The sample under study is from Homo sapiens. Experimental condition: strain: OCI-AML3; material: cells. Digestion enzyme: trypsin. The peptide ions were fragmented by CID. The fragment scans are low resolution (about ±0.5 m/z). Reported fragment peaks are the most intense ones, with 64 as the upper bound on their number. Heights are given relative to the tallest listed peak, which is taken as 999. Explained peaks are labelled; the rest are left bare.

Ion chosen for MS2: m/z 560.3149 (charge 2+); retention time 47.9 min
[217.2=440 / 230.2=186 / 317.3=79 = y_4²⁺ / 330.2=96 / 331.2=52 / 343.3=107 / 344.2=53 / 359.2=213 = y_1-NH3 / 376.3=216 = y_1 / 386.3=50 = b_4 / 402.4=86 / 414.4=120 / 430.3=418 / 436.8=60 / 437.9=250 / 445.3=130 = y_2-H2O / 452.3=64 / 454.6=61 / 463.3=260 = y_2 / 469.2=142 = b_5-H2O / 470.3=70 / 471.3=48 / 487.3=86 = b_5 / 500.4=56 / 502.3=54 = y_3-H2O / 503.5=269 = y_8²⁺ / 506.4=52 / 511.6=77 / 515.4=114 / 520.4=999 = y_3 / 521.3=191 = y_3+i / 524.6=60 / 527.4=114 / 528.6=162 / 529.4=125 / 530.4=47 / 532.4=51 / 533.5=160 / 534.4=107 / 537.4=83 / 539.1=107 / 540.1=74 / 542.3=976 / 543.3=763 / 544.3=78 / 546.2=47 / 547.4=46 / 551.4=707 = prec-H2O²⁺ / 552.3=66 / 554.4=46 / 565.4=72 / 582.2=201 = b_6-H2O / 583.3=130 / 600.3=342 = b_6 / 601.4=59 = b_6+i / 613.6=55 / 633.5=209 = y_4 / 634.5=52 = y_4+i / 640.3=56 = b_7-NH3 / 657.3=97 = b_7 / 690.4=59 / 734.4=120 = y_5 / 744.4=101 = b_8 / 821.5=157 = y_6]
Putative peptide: NPSSTLGSK[TMT6plex]
Reliability: 99%
Runners-up: none
Chemical formula: C44[13C]4H83N12[15N]O17; Calculated mass: 1118.6134 Da; Precursor mass error: +1.6 ppm; Matched intensity: 45%; Bonds covered: 7 of 8; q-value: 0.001; Order not shown by the fragments: P2-S3